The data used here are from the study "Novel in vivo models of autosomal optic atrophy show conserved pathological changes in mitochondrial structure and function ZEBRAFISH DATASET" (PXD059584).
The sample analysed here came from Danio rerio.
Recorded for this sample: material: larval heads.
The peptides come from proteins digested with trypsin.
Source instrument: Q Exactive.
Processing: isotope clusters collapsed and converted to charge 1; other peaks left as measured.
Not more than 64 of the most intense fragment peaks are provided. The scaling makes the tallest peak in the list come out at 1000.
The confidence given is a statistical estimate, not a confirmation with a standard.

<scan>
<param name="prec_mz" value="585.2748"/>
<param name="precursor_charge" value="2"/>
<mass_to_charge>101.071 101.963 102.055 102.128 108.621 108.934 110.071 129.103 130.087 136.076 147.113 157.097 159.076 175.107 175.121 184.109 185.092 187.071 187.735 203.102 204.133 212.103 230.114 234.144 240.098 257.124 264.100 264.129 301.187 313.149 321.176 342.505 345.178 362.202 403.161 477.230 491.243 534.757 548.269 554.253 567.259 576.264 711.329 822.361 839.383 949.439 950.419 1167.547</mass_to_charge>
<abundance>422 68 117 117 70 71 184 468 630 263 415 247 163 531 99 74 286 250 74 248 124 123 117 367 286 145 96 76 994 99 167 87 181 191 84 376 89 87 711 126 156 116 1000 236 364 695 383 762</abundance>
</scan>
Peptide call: TTQQYADQSK - 0.99
Theoretical neutral mass: 1168.5360 Da; Bonds covered: 9 of 9; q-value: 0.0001; Organism: Danio rerio; Measured neutral mass: 1168.535 Da; Order not fixed by the main ion series: none
Peak identities: 711.329 (y6+), 548.269 (y5+), 949.439 (y8-H2O+), 130.087 (y1-NH3+), 175.107 (a2+), 129.103 (y1-H2O+), 101.071 (imm. Q), 147.113 (y1+), 950.419 (y8-NH3+), 477.230 (y4+), 234.144 (y2+), 839.383 (y7+), 185.092 (b2-H2O+), 136.076 (imm. Y), 187.071 (internal-AD), 203.102 (b2+), 822.361 (y7-NH3+), 362.202 (y3+), 345.178 (y3-NH3+), 159.076 (internal-AD-CO), 257.124 (internal-QQ), 212.103 (internal-TQ-H2O), 230.114 (internal-TQ), 576.264 (prec-H2O++), 313.149 (b3-H2O+), 534.757 (y9++)